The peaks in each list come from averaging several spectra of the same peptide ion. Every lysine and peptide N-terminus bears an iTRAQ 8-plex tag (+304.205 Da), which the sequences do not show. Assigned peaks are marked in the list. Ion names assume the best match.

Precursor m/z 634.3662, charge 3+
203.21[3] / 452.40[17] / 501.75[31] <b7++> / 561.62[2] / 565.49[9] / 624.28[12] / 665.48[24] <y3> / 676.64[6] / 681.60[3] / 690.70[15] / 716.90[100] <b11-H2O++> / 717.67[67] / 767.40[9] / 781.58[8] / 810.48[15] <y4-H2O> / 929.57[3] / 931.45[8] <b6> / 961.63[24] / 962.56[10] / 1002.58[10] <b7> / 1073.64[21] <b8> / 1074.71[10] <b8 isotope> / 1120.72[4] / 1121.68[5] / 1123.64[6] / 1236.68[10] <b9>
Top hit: ATPEQ[Deamidated]VAAYTLK (high)
Modified residues: deamidation on Q5; Elemental formula: C72[13C]14H141N19[15N]2O26; Calculated mass: 1900.0767 Da; Bonds covered: 4 of 11; Protein match: Fructose-bisphosphate aldolase 2, chloroplastic (FBA2, Q944G9); Protein positions: 281-292; Residues the ladder does not order: A1-V6, T10-K12

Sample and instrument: The sample was obtained from Arabidopsis thaliana. MS/MS fragmentation: CID. Fragments were measured at unit resolution, so match them within 0.5 m/z.